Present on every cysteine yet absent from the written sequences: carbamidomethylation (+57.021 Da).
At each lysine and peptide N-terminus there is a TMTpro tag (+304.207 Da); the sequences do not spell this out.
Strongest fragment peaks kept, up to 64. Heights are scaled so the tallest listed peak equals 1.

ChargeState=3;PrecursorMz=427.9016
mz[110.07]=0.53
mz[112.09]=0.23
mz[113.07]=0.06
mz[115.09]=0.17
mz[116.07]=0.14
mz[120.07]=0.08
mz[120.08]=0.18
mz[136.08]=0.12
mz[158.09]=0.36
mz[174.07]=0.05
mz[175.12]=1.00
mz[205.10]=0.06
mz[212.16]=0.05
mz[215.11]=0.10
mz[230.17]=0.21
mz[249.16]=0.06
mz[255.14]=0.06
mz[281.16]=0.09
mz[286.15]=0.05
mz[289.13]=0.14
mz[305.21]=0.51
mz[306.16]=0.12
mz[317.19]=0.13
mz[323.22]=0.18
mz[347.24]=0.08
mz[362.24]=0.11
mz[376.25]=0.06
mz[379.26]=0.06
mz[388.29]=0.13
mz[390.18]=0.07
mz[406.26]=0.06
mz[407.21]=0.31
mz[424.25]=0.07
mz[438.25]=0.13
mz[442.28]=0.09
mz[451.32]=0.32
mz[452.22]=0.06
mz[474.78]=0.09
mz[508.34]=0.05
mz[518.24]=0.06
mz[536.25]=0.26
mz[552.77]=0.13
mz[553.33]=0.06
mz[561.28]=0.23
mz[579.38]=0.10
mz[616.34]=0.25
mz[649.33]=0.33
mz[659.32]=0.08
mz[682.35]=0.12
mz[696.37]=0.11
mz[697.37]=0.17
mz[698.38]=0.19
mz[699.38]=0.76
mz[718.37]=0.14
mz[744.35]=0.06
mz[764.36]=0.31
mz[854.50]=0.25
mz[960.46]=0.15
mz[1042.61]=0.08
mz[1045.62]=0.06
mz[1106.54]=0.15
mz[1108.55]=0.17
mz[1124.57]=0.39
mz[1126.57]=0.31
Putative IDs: {"GRDLETMR": 0.99}
Elemental formula: C46[13C]7H93N15[15N]2O17S
Calculated mass: 1280.6832 Da
Precursor mass error: -0.1 ppm
Intensity explained: 39%
Interpreted peaks:
y1	175.12
y2	306.16
y3	407.21
y4	536.25
y5	649.33
y6	764.36
b1	362.24
b3^2+	317.19
b5^2+	438.25
y1-17	158.09
y2-17	289.13
y3-17	390.18
y4-18	518.24
y7-17^2+	452.22
b3-17	616.34
imm. R-17	112.09
tag ion	305.21

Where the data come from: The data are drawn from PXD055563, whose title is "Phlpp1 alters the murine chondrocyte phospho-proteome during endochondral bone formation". The sample was obtained from Mus musculus. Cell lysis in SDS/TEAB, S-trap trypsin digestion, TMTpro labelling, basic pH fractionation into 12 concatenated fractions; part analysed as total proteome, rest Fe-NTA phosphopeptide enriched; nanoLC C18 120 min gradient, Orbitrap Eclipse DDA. Sample conditions: material: chondrocytes; extract: total protein (unenriched); fraction: 05. Peptides were produced with trypsin as the protease.